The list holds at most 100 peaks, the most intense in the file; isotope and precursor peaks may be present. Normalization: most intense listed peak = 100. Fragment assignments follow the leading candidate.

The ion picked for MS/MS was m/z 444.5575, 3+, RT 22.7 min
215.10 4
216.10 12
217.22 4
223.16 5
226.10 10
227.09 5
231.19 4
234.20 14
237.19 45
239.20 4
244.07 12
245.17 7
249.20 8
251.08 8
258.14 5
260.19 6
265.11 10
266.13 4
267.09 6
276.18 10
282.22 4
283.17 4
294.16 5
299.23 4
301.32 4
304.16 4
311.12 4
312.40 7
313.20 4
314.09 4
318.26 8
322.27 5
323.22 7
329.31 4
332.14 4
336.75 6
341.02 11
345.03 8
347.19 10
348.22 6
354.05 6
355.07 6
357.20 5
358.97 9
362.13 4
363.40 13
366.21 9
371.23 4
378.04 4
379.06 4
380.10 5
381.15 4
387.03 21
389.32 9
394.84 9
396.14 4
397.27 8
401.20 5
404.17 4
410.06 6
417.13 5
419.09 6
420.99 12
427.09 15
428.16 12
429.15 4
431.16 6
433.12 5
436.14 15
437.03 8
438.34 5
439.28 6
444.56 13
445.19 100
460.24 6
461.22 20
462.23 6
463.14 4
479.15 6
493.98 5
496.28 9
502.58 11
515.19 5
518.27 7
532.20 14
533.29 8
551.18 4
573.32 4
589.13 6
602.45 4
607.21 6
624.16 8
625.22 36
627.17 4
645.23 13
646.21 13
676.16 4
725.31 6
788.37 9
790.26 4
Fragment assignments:
  404.17 y3 +TKR
  461.22 y4 +G
  725.31 y6 +TY
  363.40 y6++
  420.99 y7++ +D
  602.45 y10++ +SLY
  216.10 b2 +QS
  607.21 b5 +LYD
  436.14 b7++ +TY
  311.12 b3-H2O
  462.23 y4 13C
Top hit: QSLYDTYGTKR
Confidence: 0.99
Other contenders: none
Molecular formula: C58H90N16O20; Calculated monoisotopic mass: 1330.6517 Da; Error: -0.8 ppm; Intensity explained: 12%; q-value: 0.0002; Source protein: Uncharacterized HTH-type transcriptional regulator YezE (yezE, Q7WY76); Position in protein: 42-52; Order taken from the database: L3-Y4, T6-Y7, T9-R11

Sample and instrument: The sample originates from Bacillus subtilis subsp. subtilis NCIB 3610 = ATCC 6051 = DSM 10. Sample details: strain: NCIB 3610; material: pellicle biofilm cells; time: 32 h. Proteolytic enzyme: trypsin. Fragmentation technique: HCD. The fragment scans are low resolution (about ±0.5 m/z).